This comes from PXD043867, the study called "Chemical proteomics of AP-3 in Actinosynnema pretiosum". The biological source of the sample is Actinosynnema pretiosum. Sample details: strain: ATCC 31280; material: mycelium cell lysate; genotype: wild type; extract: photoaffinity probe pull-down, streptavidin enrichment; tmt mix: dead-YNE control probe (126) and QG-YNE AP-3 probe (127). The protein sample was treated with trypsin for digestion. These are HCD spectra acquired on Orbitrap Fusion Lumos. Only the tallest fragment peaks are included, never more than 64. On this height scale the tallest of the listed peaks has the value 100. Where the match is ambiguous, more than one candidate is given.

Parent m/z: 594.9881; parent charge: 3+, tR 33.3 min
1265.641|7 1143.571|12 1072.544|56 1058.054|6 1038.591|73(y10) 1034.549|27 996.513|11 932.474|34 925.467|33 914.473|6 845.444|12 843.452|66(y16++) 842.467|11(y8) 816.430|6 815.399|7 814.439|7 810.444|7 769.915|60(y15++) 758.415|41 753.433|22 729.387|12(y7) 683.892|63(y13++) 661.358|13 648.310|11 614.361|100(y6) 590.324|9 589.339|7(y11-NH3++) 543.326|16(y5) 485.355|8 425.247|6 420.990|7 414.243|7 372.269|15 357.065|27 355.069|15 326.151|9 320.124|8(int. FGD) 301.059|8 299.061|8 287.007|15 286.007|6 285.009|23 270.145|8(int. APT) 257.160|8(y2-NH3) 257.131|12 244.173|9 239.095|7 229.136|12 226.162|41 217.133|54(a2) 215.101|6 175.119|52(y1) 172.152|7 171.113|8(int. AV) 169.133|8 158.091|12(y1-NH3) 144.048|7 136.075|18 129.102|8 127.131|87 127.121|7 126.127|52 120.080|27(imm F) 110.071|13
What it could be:
#1 PFGDATRPVLDAPTAVR, very high, 99%
Mods: none; Chemical formula: C79H127N23O24; Monoisotopic mass: 1781.9424 Da; Backbone bonds with an ion: 9 of 16; Protein's organism: Actinosynnema pretiosum; Neutral mass: 1781.942 Da; Cleavage: one end was not made by the enzyme